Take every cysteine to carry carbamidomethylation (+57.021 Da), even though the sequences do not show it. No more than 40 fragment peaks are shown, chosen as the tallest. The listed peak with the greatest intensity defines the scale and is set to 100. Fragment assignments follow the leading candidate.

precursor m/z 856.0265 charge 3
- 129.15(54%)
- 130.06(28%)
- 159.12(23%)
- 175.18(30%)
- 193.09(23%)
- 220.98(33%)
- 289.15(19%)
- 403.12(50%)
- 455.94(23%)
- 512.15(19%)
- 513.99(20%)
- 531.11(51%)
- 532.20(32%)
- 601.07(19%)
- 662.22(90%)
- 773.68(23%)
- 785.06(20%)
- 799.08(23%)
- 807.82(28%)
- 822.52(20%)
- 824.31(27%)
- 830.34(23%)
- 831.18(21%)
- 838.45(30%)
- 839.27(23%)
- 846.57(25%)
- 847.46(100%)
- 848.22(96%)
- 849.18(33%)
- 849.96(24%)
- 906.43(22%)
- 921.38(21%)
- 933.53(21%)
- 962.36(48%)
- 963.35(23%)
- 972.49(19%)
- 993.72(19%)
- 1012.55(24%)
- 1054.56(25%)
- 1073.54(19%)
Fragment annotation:
289.15 → y2
403.12 → y3
531.11 → y4
662.22 → y5
962.36 → y7
220.98 → b2
830.34 → y6-H2O
1073.54 → b27-H2O^2
193.09 → a2
175.18 → y1 or b4^2
159.12 → Imm-W
963.35 → y7 iso1
Peptide call: GYAGGSGGGGGGGGGGGGGGGQQNWMQNNR (high)
Chemical formula: C100H148N40O39S
Monoisotopic mass: 2565.0548 Da
Share of listed intensity explained: 34%
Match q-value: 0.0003

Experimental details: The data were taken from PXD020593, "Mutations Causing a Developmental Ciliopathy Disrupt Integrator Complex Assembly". Organisms in this study: Drosophila melanogaster and Homo sapiens. Sample conditions: strain: S2. Enzyme: trypsin. The instrument used was Orbitrap Fusion. Fragment tolerance: 0.5 m/z.